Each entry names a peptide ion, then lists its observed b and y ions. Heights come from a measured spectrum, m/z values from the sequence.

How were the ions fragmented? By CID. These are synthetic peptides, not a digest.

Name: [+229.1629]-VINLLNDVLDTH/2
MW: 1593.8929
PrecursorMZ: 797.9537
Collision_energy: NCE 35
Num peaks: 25
257.124 24 y2
329.239 12 b1
372.151 21 y3
407.190 3 y7++
442.323 12 b2
463.733 3 y8++
485.235 44 y4
520.275 3 y9++
556.366 26 b3
584.304 44 y5
633.838 18 y11++
669.450 65 b4
699.331 18 y6
782.534 68 b5
813.374 9 y7
896.577 21 b6
926.458 12 y8
1011.604 100 b7
1039.542 9 y9
1110.672 56 b8
1153.585 9 y10
1223.756 56 b9
1266.669 9 y11
1338.783 94 b10
1439.831 76 b11

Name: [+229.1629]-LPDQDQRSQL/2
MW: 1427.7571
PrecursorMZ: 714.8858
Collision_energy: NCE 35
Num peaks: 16
316.180 1 y5++
343.254 33 b1
503.294 2 y4
541.793 4 b7++
543.762 3 y9++
555.334 51 b3
585.309 4 b8++
631.352 100 y5
649.339 6 b9++
683.393 6 b4
746.379 2 y6
798.419 97 b5
874.438 42 y7
926.478 4 b6
989.465 2 y8
1086.517 65 y9

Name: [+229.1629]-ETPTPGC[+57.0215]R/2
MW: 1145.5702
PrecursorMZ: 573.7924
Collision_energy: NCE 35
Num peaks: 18
175.119 15 y1
245.116 2 y4++
295.639 2 y5++
335.150 3 y2
344.166 4 y6++
359.213 51 b1
392.171 4 y3
394.690 2 y7++
460.260 57 b2
489.224 36 y4
557.313 33 b3
590.271 4 y5
658.361 100 b4
687.324 64 y6
755.414 4 b5
788.372 59 y7
812.435 10 b6
972.466 28 b7

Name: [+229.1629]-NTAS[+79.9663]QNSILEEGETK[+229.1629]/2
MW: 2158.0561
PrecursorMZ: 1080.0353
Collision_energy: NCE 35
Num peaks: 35
344.213 7 b1
376.276 44 y1
445.261 9 b2
477.323 20 y2
516.298 13 b3
574.324 4 y8++
606.366 3 y3
617.840 10 y9++
663.387 30 y4
674.862 7 y10++
683.296 5 b4
738.891 5 y11++
792.430 26 y5
811.355 3 b5
822.390 6 y12++
857.909 13 y13++
908.432 8 y14++
921.473 27 y6
925.398 16 b6
1012.430 100 b7
1034.557 86 y7
1125.514 6 b8
1147.641 22 y8
1234.673 15 y9
1238.598 8 b9
1348.716 25 y10
1367.641 15 b10
1476.774 24 y11
1496.683 10 b11
1553.705 3 b12
1643.773 10 y12
1682.747 9 b13
1714.810 4 y13
1783.795 7 b14
1815.857 3 y14

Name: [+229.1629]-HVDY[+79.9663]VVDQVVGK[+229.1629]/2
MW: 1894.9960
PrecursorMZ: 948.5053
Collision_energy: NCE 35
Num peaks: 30
367.229 16 b1
376.276 28 y1
433.297 43 y2
437.763 2 y6++
466.298 20 b2
532.366 39 y3
569.263 3 b7++
581.324 74 b3
631.434 13 y4
658.347 2 y9++
682.826 1 b9++
715.860 3 y10++
732.360 6 b10++
759.493 82 y5
760.871 24 b11++
765.394 2 y11++
824.354 12 b4
874.520 29 y6
923.423 20 b5
973.588 19 y7
1022.491 20 b6
1072.656 9 y8
1137.518 100 b7
1265.577 15 b8
1315.686 56 y9
1364.645 24 b9
1430.713 21 y10
1463.713 30 b10
1520.735 10 b11
1529.781 13 y11

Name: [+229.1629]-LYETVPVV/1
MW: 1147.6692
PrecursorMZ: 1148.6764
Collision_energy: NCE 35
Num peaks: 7
506.318 2 b2
635.360 8 b3
736.408 29 b4
806.429 2 y7
835.476 100 b5
932.529 4 b6
1031.597 22 b7

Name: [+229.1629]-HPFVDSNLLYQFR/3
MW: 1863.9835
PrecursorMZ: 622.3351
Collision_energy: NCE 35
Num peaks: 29
306.179 5 b3++
307.158 2 y4++
322.187 6 y2
355.713 5 b4++
367.229 10 b1
413.226 7 b5++
450.246 11 y3
456.742 5 b6++
477.264 2 y7++
513.764 51 b7++
570.306 100 b8++
578.293 2 y9++
611.350 8 b3
626.848 4 b9++
708.380 9 b10++
710.419 4 b4
726.393 42 y5
749.888 7 y12++
772.409 10 b11++
825.446 3 b5
839.477 8 y6
845.943 7 b12++
912.478 2 b6
953.520 3 y7
1026.521 2 b7
1040.552 2 y8
1139.605 2 b8
1155.579 3 y9
1254.648 1 y10

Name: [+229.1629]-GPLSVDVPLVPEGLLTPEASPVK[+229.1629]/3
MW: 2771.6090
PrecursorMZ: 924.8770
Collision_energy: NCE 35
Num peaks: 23
376.276 4 y1
478.784 8 y7++
529.308 4 y8++
572.397 27 y3
659.429 17 y4
683.429 2 b5
730.466 5 y5
783.951 11 y13++
798.456 4 b6
833.485 1 y14++
859.509 17 y6
897.524 31 b7
938.553 6 y16++
956.561 100 y7
1057.609 31 y8
1107.661 5 b9
1170.693 4 y9
1206.729 84 b10
1432.825 1 b12
1566.894 3 y13
1602.930 2 b14
1716.015 3 b15
1817.062 6 b16

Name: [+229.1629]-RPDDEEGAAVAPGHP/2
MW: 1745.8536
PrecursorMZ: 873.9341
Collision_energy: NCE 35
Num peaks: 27
310.151 2 y3
386.271 2 b1
407.204 10 y4
478.241 3 y5
514.746 2 b7++
550.265 2 b8++
585.783 3 b9++
598.351 11 b3
635.317 5 b10++
648.346 2 y7
670.836 11 b11++
713.378 15 b4
719.383 1 y8
747.873 7 b13++
776.405 3 y9
816.402 100 b14++
842.421 6 b5
905.448 1 y10
971.463 4 b6
1034.490 9 y11
1099.522 3 b8
1149.517 6 y12
1170.559 3 b9
1269.627 12 b10
1340.664 37 b11
1361.597 3 y14
1494.739 4 b13

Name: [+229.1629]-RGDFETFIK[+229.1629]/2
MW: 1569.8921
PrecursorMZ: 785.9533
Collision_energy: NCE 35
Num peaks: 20
369.242 1 y4++
376.276 45 y1
386.271 24 b1
443.293 4 b2
468.243 2 b6++
489.360 18 y2
541.777 24 b7++
558.320 87 b3
598.319 2 b8++
636.428 12 y3
705.388 8 b4
737.476 48 y4
834.431 31 b5
866.518 7 y5
935.478 3 b6
1013.587 100 y6
1082.547 13 b7
1128.614 4 y7
1185.635 25 y8
1195.631 28 b8

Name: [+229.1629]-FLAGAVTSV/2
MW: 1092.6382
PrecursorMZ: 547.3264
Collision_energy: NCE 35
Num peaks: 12
205.118 24 y2
306.166 48 y3
377.239 8 b1
405.234 16 y4
476.271 12 y5
490.323 28 b2
533.293 44 y6
561.360 4 b3
618.381 4 b4
689.418 24 b5
788.487 100 b6
889.534 60 b7